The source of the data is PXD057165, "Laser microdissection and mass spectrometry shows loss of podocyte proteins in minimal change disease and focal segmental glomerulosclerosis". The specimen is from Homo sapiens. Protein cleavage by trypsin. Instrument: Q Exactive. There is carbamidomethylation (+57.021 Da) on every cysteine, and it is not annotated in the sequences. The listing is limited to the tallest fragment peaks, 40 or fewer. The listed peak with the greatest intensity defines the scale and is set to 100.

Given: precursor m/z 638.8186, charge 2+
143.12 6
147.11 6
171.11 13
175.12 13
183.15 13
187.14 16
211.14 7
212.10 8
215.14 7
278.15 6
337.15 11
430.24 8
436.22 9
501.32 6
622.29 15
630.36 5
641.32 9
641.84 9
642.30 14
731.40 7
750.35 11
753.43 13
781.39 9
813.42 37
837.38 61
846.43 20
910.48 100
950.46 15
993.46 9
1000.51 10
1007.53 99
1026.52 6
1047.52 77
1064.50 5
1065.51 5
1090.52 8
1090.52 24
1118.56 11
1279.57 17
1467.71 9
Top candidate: ASAPISQWSSSR
P(correct): 99%
Elemental formula: C54H85N17O19; Monoisotopic mass: 1275.6208 Da; Error: +1.5 ppm; Matched intensity: 30%; Bonds covered: 8 of 11; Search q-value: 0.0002; Source protein: Myc target protein 1 (MYCT1, Q8N699); Species: Homo sapiens; Precursor neutral mass: 1275.623 Da
Fragment annotation: y1 = 175.12 | b3-H2O = 212.10 | y4 = 436.22 | y5 = 622.29 | y6 = 750.35 | y7 = 837.38 | y8 = 950.46 | y9 = 1047.52 | y10 = 1118.56